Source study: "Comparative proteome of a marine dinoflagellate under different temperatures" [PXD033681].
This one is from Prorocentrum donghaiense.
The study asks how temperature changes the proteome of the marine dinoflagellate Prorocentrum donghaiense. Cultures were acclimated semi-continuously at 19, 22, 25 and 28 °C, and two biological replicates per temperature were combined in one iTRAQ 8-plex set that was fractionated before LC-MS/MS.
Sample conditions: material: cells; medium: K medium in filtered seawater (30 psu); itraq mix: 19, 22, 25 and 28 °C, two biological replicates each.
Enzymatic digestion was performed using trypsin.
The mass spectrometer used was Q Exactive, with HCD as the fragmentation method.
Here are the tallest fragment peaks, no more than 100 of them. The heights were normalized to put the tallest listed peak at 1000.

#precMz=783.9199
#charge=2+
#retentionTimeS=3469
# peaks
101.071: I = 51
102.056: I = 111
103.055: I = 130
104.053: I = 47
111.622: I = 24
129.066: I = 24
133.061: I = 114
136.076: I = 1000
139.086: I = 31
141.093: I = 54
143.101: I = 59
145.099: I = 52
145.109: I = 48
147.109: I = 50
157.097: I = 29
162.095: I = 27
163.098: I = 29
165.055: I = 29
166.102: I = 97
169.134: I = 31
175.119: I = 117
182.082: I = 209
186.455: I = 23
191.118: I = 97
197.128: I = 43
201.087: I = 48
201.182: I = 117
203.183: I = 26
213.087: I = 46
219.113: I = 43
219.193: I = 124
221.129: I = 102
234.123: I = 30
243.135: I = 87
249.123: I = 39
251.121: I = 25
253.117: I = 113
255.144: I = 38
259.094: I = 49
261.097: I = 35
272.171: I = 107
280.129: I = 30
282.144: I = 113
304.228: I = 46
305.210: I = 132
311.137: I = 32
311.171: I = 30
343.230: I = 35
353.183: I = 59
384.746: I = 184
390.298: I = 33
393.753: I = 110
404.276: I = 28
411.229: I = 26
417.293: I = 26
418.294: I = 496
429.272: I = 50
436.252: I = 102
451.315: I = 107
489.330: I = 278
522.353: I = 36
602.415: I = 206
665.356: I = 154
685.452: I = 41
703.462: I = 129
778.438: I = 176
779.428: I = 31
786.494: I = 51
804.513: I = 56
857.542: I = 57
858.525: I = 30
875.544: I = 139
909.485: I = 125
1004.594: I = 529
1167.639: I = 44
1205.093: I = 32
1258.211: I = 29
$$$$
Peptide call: [iTRAQ8plex]-LALTTAEYFAY (99%)
Mods: an iTRAQ 8-plex tag on the N-terminus; Calculated mass: 1565.8284 Da; Precursor error: -2.0 ppm; Explained intensity: 52%; Cleavages seen: 10 of 10; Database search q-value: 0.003; Cleavage: one end was not made by the enzyme; Order not shown by the fragments: none
Interpreted peaks:
102.056,E immonium
136.076,Y immonium
182.082,y1
191.118,FA-CO internal
201.087,AE internal
219.113,FA internal
253.117,y2
305.210,intact tag
311.137,YF internal
390.298,a1
418.294,b1
489.330,b2
602.415,b3
685.452,b4-H2O
703.462,b4
786.494,b5-H2O
804.513,b5
857.542,b6-H2O
875.544,b6
1004.594,b7
1167.639,b8